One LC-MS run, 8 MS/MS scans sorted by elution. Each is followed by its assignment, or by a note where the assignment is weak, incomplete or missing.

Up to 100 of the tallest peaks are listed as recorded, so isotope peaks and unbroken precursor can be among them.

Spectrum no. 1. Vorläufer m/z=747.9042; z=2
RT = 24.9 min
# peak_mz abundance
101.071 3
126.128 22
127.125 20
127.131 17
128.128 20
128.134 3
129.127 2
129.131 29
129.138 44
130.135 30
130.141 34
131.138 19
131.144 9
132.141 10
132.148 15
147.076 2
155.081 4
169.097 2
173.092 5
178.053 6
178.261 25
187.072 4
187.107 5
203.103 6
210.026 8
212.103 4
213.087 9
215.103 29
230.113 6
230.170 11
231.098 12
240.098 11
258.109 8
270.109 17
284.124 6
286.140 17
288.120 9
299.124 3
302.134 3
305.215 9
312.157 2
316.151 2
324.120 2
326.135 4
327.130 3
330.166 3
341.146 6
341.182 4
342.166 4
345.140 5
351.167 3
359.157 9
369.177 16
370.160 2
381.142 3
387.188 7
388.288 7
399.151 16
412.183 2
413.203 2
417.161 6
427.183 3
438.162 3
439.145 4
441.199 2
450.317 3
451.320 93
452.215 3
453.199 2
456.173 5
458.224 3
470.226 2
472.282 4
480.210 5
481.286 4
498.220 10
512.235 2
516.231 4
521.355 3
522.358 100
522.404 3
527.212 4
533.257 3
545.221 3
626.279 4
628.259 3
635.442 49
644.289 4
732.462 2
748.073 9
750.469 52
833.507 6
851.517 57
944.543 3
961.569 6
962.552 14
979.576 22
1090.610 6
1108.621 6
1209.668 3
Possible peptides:
- VDATEQTDLAK(+304.21), probability 99%
Molecular formula: C57[13C]7H108N14[15N]2O24
Matched intensity: 84%
Source protein: Protein disulfide-isomerase A4 (Pdia4, P08003)
Observed mass: 1493.794 Da
Ion assignments: 101.07 -> immonium Q, 126.13 -> reporter ion, 127.13 -> reporter ion, 127.13 -> reporter ion, 128.13 -> reporter ion, 128.13 -> reporter ion, 129.13 -> reporter ion, 129.13 -> reporter ion, 129.14 -> reporter ion, 130.14 -> reporter ion, 130.14 -> reporter ion, 131.14 -> reporter ion, 131.14 -> reporter ion, 132.14 -> reporter ion, 132.15 -> reporter ion, 155.08 -> internal AT-H2O, 173.09 -> internal AT, 187.07 -> internal DA, 187.11 -> a2, 203.10 -> internal TE-CO, 212.10 -> internal QT-H2O, 213.09 -> internal TE-H2O, 215.10 -> b2, 230.11 -> internal QT, 231.10 -> internal TE, 240.10 -> internal EQ-H2O, 258.11 -> internal EQ, 270.11 -> internal DAT-H2O, 284.12 -> internal ATE-H2O, 286.14 -> b3, 288.12 -> internal DAT, 302.13 -> internal ATE, 305.22 -> cleaved tag, 312.16 -> internal TDL-H2O, 327.13 -> internal QTD-H2O, 330.17 -> internal TDL, 341.15 -> internal TEQ-H2O, 345.14 -> internal QTD, 359.16 -> internal TEQ, 369.18 -> b4-H2O, 387.19 -> b4, 417.16 -> internal DATE, 451.32 -> y1, 458.22 -> internal QTDL, 481.29 -> y6-H2O(2+), 498.22 -> b5-H2O, 516.23 -> b5, 522.36 -> y2, 626.28 -> b6-H2O, 635.44 -> y3, 644.29 -> b6, 732.46 -> y4-H2O, 750.47 -> y4, 833.51 -> y5-H2O, 851.52 -> y5, 961.57 -> y6-H2O, 962.55 -> y6-NH3, 979.58 -> y6, 1090.61 -> y7-H2O, 1108.62 -> y7, 1209.67 -> y8

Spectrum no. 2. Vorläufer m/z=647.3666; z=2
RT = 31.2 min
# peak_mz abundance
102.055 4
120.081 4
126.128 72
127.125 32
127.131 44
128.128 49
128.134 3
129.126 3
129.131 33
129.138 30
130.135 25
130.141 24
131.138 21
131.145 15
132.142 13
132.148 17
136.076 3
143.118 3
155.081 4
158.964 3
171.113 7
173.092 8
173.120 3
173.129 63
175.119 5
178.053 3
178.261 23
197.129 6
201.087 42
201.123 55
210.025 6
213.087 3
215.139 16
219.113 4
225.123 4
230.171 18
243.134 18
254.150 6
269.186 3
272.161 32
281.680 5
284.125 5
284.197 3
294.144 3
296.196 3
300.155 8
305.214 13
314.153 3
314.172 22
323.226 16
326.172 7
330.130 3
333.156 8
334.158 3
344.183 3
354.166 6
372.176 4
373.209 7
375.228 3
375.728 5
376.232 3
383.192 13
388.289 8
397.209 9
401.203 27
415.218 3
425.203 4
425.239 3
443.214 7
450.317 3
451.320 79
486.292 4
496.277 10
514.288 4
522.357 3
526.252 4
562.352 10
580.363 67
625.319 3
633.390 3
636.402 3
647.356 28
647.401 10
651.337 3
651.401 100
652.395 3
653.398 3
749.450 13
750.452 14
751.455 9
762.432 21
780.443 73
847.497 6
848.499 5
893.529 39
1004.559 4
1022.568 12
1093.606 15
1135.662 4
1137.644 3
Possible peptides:
- TVAELEAEK(+304.21), probability 99%
Molecular formula: C50[13C]7H97N11[15N]2O20
Matched intensity: 80%
Source protein: NAD(P) transhydrogenase, mitochondrial (Nnt, Q61941)
Observed mass: 1292.719 Da
Ion assignments: 102.06 -> immonium E, 126.13 -> reporter ion, 127.13 -> reporter ion, 127.13 -> reporter ion, 128.13 -> reporter ion, 128.13 -> reporter ion, 129.13 -> reporter ion, 129.13 -> reporter ion, 129.14 -> reporter ion, 130.14 -> reporter ion, 130.14 -> reporter ion, 131.14 -> reporter ion, 131.15 -> reporter ion, 132.14 -> reporter ion, 132.15 -> reporter ion, 143.12 -> internal VA-CO, 171.11 -> internal VA, 173.09 -> internal AE-CO, 173.13 -> a2, 201.09 -> internal AE, 201.12 -> b2, 215.14 -> internal EL-CO, 225.12 -> internal EL-H2O, 243.13 -> internal EL, 254.15 -> b3-H2O, 272.16 -> b3, 300.16 -> internal VAE, 305.21 -> cleaved tag, 314.17 -> internal AEL, 330.13 -> internal EAE, 354.17 -> internal ELE-H2O, 372.18 -> internal ELE, 373.21 -> a4, 383.19 -> b4-H2O, 401.20 -> b4, 443.21 -> internal AELE, 451.32 -> y1, 486.29 -> a5, 496.28 -> b5-H2O, 514.29 -> b5, 562.35 -> y2-H2O, 580.36 -> y2, 625.32 -> b6-H2O, 633.39 -> y3-H2O, 651.40 -> y3, 762.43 -> y4-H2O, 780.44 -> y4, 893.53 -> y5, 1004.56 -> y6-H2O, 1022.57 -> y6, 1093.61 -> y7

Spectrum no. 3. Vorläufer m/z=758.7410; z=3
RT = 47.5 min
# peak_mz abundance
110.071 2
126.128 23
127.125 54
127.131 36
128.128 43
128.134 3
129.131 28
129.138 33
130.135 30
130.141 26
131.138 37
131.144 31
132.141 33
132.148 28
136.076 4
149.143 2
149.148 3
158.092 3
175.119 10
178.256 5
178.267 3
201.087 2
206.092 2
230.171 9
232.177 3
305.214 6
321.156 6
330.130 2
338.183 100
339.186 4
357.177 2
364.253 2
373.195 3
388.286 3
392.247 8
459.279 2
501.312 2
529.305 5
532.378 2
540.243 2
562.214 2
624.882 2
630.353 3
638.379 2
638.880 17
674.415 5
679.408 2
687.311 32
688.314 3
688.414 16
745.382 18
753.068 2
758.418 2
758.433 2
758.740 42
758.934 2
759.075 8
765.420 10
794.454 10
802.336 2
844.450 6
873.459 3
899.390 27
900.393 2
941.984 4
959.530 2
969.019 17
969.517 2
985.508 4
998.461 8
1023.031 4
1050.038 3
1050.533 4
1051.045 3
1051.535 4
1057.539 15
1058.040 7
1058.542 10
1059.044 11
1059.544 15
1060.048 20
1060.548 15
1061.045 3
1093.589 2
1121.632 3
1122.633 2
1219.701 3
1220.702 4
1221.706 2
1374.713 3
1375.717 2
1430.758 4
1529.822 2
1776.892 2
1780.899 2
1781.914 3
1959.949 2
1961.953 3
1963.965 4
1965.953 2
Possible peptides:
- (+304.21)-SHTDVK(+304.21)VPDFSDYR, probability 99%
Molecular formula: C89[13C]14H158N22[15N]4O31
Matched intensity: 79%
Source protein: Cytochrome b-c1 complex subunit Rieske, mitochondrial (Uqcrfs1, Q9CR68)
Observed mass: 2273.201 Da
Peptide ends: one end was not made by the enzyme
Ion assignments: 110.07 -> immonium H, 126.13 -> reporter ion, 127.13 -> reporter ion, 127.13 -> reporter ion, 128.13 -> reporter ion, 128.13 -> reporter ion, 129.13 -> reporter ion, 129.14 -> reporter ion, 130.14 -> reporter ion, 130.14 -> reporter ion, 131.14 -> reporter ion, 131.14 -> reporter ion, 132.14 -> reporter ion, 132.15 -> reporter ion, 136.08 -> immonium Y, 158.09 -> y1-NH3, 175.12 -> y1, 305.21 -> cleaved tag, 321.16 -> y2-NH3, 338.18 -> y2, 339.19 -> y2+i, 364.25 -> a1, 373.20 -> b4(2+), 392.25 -> b1, 501.31 -> a2, 529.31 -> b2, 532.38 -> internal VK(+304.21), 540.24 -> y4, 562.21 -> internal PDFSD, 630.35 -> b3, 638.88 -> b6(2+), 679.41 -> b7-H2O(2+), 687.31 -> y5, 688.31 -> y5+i, 688.41 -> b7(2+), 745.38 -> b4, 758.74 -> precursor(3+), 759.08 -> precursor(3+)+i, 765.42 -> y10(2+), 794.45 -> b9(2+), 802.34 -> y6, 844.45 -> b5, 873.46 -> y12(2+), 899.39 -> y7, 900.39 -> y7+i, 941.98 -> y13(2+), 969.02 -> b12(2+), 969.52 -> b12(2+)+i, 998.46 -> y8, 1430.76 -> y9, 1529.82 -> y10

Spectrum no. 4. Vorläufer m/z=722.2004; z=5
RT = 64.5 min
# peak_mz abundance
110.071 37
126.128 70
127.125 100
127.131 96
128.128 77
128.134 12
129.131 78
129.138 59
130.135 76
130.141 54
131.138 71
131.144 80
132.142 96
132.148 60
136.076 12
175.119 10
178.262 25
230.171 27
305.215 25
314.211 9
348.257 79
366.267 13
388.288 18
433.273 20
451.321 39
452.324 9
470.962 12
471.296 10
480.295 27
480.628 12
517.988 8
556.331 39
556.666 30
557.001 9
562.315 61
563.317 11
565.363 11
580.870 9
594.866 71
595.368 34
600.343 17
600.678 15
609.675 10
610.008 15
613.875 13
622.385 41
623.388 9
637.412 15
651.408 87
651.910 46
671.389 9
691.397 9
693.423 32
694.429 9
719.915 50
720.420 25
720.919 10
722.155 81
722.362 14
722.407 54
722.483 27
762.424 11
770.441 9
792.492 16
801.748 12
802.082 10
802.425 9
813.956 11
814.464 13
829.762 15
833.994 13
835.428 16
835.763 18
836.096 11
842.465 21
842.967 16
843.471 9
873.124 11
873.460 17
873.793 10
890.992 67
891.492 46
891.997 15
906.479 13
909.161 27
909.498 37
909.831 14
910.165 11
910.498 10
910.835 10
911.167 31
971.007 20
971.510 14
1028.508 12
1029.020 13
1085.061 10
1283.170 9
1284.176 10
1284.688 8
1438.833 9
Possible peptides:
- (+304.21)-QEPPK(+304.21)IHLDC(+57.02)PGSTPDTIVVVAGNK(+304.21) plus a sodium ion in place of a proton (+21.982 Da), site not determined, probability 90%
Source protein: Myosin-binding protein C, cardiac-type (Mybpc3, Q3UIK0)
Observed mass: 3605.966 Da
Ion assignments: 110.07 -> immonium H, 126.13 -> reporter ion, 127.13 -> reporter ion, 127.13 -> reporter ion, 128.13 -> reporter ion, 128.13 -> reporter ion, 129.13 -> reporter ion, 129.14 -> reporter ion, 130.14 -> reporter ion, 130.14 -> reporter ion, 131.14 -> reporter ion, 131.14 -> reporter ion, 132.14 -> reporter ion, 132.15 -> reporter ion, 305.22 -> cleaved tag, 433.27 -> b1, 451.32 -> y1, 452.32 -> y1+i, 480.30 -> b7(3+), 480.63 -> b7(3+)+i, 517.99 -> b8(3+), 556.33 -> b9(3+), 556.67 -> b9(3+)+i, 557.00 -> b9(3+)+2i, 562.32 -> b2, 563.32 -> b2+i, 565.36 -> y2, 594.87 -> b5(2+), 595.37 -> b5(2+)+i, 609.68 -> b10(3+), 610.01 -> b10(3+)+i, 622.39 -> y3, 623.39 -> y3+i, 651.41 -> b6(2+), 651.91 -> b6(2+)+i, 671.39 -> y10(2+), 693.42 -> y4, 694.43 -> y4+i, 719.92 -> y11(2+), 720.42 -> y11(2+)+i, 720.92 -> y11(2+)+2i, 770.44 -> y12(2+), 792.49 -> y5, 801.75 -> b16(3+), 802.08 -> b16(3+)+i, 813.96 -> y13(2+), 814.46 -> y13(2+)+i, 833.99 -> b9(2+), 835.43 -> b17(3+), 835.76 -> b17(3+)+i, 836.10 -> b17(3+)+2i, 842.47 -> y14(2+), 842.97 -> y14(2+)+i, 843.47 -> y14(2+)+2i, 873.12 -> b18(3+), 873.46 -> b18(3+)+i, 873.79 -> b18(3+)+2i, 890.99 -> y15(2+), 891.49 -> y15(2+)+i, 892.00 -> y15(2+)+2i, 971.01 -> y16(2+), 971.51 -> y16(2+)+i, 1085.06 -> y18(2+), 1438.83 -> y11

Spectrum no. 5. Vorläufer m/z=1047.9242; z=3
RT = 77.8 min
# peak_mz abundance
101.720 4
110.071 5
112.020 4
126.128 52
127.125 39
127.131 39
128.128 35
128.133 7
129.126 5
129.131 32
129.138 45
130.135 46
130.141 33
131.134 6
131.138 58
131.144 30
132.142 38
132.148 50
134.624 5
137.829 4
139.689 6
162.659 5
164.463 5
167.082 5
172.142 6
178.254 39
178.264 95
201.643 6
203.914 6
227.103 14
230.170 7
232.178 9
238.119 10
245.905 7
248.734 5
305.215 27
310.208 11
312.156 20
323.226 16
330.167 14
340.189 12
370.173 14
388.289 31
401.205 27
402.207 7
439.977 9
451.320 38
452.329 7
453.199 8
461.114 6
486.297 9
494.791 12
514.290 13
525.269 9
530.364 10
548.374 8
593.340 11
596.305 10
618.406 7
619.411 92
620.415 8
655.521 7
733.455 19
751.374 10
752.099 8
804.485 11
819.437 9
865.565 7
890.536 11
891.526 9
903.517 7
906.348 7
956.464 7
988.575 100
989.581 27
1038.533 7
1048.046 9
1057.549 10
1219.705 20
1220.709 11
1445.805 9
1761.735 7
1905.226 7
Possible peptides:
- DTIALLC(+57.02)K(+304.21)PEPELNAAIPSANPAK(+304.21), probability 90%
Molecular formula: C127[13C]14H235N31[15N]4O42S
Matched intensity: 72%
Source protein: Programmed cell death 6-interacting protein (Pdcd6ip, Q9WU78)
Observed mass: 3140.751 Da
Ion assignments: 126.13 -> reporter ion, 127.13 -> reporter ion, 127.13 -> reporter ion, 128.13 -> reporter ion, 128.13 -> reporter ion, 129.13 -> reporter ion, 129.13 -> reporter ion, 129.14 -> reporter ion, 130.14 -> reporter ion, 130.14 -> reporter ion, 131.13 -> reporter ion, 131.14 -> reporter ion, 131.14 -> reporter ion, 132.14 -> reporter ion, 132.15 -> reporter ion, 227.10 -> internal PE, 305.22 -> cleaved tag, 310.21 -> y3(2+), 312.16 -> b3-H2O, 330.17 -> b3, 340.19 -> internal PEL, 370.17 -> internal PSAN, 401.21 -> b4, 402.21 -> b4+i, 451.32 -> y1, 453.20 -> internal PEPE, 486.30 -> a5, 494.79 -> y7(2+), 514.29 -> b5, 525.27 -> internal PELNA, 530.36 -> internal K(+304.21)P, 593.34 -> internal C(+57.02)K(+304.21), 596.31 -> internal PELNAA, 619.41 -> y3, 620.42 -> y3+i, 733.46 -> y4, 804.49 -> y5, 819.44 -> internal C(+57.02)K(+304.21)PE, 891.53 -> y6, 988.58 -> y7, 989.58 -> y7+i, 1219.71 -> b8, 1220.71 -> b8+i, 1445.81 -> b10

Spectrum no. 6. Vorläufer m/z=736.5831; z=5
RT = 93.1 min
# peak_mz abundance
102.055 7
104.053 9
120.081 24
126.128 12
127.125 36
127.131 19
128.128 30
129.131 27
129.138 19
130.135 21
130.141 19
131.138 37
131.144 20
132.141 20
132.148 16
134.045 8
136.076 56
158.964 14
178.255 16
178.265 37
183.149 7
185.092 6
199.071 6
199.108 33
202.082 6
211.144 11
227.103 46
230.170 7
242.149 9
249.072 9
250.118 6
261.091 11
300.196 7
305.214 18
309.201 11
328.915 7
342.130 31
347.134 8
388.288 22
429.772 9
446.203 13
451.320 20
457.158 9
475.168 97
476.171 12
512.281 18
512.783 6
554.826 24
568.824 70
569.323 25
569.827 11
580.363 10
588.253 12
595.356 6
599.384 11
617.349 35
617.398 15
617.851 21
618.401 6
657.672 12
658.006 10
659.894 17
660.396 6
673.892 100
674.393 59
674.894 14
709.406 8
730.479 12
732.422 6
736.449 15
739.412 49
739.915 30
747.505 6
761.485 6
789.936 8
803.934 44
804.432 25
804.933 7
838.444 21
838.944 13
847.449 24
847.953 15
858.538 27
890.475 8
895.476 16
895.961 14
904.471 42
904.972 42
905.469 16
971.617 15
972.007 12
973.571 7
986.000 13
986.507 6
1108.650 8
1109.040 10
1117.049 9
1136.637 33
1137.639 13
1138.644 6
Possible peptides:
- (+304.21)-YREVNGLPIMESNYFDPSK(+304.21)IQLPEDD with an M+1 precursor, probability 98%
Molecular formula: C152[13C]14H255N35[15N]4O52S
Matched intensity: 81%
Source protein: NADH dehydrogenase [ubiquinone] 1 beta subcomplex subunit 11, mitochondrial (Ndufb11, O09111)
Observed mass: 3677.879 Da (M+1 peak)
Ion assignments: 102.06 -> immonium E, 104.05 -> immonium M, 120.08 -> immonium F, 126.13 -> reporter ion, 127.13 -> reporter ion, 127.13 -> reporter ion, 128.13 -> reporter ion, 129.13 -> reporter ion, 129.14 -> reporter ion, 130.14 -> reporter ion, 130.14 -> reporter ion, 131.14 -> reporter ion, 131.14 -> reporter ion, 132.14 -> reporter ion, 132.15 -> reporter ion, 136.08 -> immonium Y, 183.15 -> internal LP-CO, 185.09 -> internal PS, 199.11 -> internal PE-CO, 202.08 -> internal SN, 211.14 -> internal LP, 227.10 -> internal PE, 242.15 -> internal IQ, 249.07 -> y2, 261.09 -> internal ME, 305.21 -> cleaved tag, 342.13 -> internal PED, 457.16 -> y4-H2O, 475.17 -> y4, 476.17 -> y4+i, 512.28 -> b6(2+), 512.78 -> b6(2+)+i, 568.82 -> b7(2+), 569.32 -> b7(2+)+i, 569.83 -> b7(2+)+2i, 588.25 -> y5, 599.38 -> internal PSK(+304.21)-H2O, 617.35 -> b8(2+), 617.40 -> internal PSK(+304.21), 617.85 -> b8(2+)+i, 618.40 -> internal PSK(+304.21)+i, 673.89 -> b9(2+), 674.39 -> b9(2+)+i, 674.89 -> b9(2+)+2i, 730.48 -> internal PSK(+304.21)I, 732.42 -> internal DPSK(+304.21), 739.41 -> b10(2+), 739.92 -> b10(2+)+i, 761.49 -> internal SK(+304.21)IQ, 803.93 -> b11(2+), 804.43 -> b11(2+)+i, 804.93 -> b11(2+)+2i, 838.44 -> b12-H2O(2+), 838.94 -> b12-H2O(2+)+i, 847.45 -> b12(2+), 847.95 -> b12(2+)+i, 858.54 -> internal PSK(+304.21)IQ, 895.96 -> b13-NH3(2+), 904.47 -> b13(2+), 904.97 -> b13(2+)+i, 905.47 -> b13(2+)+2i, 971.62 -> internal PSK(+304.21)IQL, 986.00 -> b14(2+), 986.51 -> b14(2+)+i, 1108.65 -> a7, 1117.05 -> b16(2+), 1136.64 -> b7, 1137.64 -> b7+i, 1138.64 -> b7+2i

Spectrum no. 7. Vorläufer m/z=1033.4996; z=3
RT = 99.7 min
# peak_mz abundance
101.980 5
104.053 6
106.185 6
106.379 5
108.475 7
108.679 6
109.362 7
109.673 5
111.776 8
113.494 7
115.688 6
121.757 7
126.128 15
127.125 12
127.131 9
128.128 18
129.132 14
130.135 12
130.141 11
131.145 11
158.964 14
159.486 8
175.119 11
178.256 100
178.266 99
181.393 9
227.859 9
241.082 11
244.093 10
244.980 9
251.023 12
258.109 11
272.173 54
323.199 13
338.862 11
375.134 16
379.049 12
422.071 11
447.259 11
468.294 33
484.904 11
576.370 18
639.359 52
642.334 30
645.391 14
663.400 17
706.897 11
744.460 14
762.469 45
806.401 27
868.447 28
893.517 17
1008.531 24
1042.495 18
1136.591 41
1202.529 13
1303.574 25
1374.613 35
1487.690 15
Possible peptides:
- (+304.21)-GTLSVMDQFAQEIATC(+57.02)SSNN(+0.98)GNPVPR, probability 98%
Molecular formula: C123[13C]7H209N35[15N]2O46S2
Matched intensity: 54%
Source protein: Basal cell adhesion molecule (Bcam, Q9R069)
Observed mass: 3097.477 Da
Ion assignments: 104.05 -> immonium M, 126.13 -> reporter ion, 127.13 -> reporter ion, 127.13 -> reporter ion, 128.13 -> reporter ion, 129.13 -> reporter ion, 130.14 -> reporter ion, 130.14 -> reporter ion, 131.15 -> reporter ion, 175.12 -> y1, 244.09 -> internal DQ, 258.11 -> internal QE, 272.17 -> y2, 375.13 -> internal MDQ, 468.29 -> y4, 576.37 -> b3, 639.36 -> y6, 645.39 -> b4-H2O, 663.40 -> b4, 744.46 -> b5-H2O, 762.47 -> b5, 893.52 -> b6, 1008.53 -> b7, 1042.50 -> y10, 1136.59 -> b8, 1202.53 -> y11, 1303.57 -> y12, 1374.61 -> y13, 1487.69 -> y14

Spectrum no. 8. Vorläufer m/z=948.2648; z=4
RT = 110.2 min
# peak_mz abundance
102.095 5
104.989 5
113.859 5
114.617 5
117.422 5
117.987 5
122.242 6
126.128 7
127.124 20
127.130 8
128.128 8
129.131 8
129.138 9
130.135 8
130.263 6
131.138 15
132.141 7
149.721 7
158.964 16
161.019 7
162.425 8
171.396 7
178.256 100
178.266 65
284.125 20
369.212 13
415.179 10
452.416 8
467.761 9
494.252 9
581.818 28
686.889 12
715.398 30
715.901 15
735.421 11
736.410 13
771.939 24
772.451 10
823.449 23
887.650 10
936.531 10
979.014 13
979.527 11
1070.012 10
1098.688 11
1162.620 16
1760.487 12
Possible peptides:
- (+304.21)-GHHVAQLDPLGILDADLDSSVPADIISSTD(-18.01)K(+304.21), probability 15%
- (+304.21)-GHHVAQLDPLGILDADLDSSVPADIISST(-18.01)DK(+304.21), probability 15%
- (+304.21)-GHHVAQLDPLGILDADLDSSVPADIISS(-18.01)TDK(+304.21), probability 10%
Too few site-determining ions to place the modification firmly.
Observed mass: 3789.030 Da
Ion assignments under the best match: 126.13 -> reporter ion, 127.12 -> reporter ion, 127.13 -> reporter ion, 128.13 -> reporter ion, 129.13 -> reporter ion, 129.14 -> reporter ion, 130.14 -> reporter ion, 131.14 -> reporter ion, 132.14 -> reporter ion, 284.13 -> internal PAD, 415.18 -> internal LDAD, 467.76 -> b6(2+), 581.82 -> b8(2+), 686.89 -> b10(2+), 715.40 -> b11(2+), 715.90 -> b11(2+)+i, 735.42 -> b4, 736.41 -> y4, 771.94 -> b12(2+), 823.45 -> y5, 936.53 -> y6, 979.01 -> b16(2+), 1162.62 -> b8

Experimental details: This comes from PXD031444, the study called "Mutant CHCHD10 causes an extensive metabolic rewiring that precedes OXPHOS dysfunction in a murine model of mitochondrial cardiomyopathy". Species: Mus musculus. Conditions of this sample: material: heart. The proteins underwent trypsin digestion. Peptides were fragmented with HCD and the spectra were recorded on Orbitrap Fusion Lumos.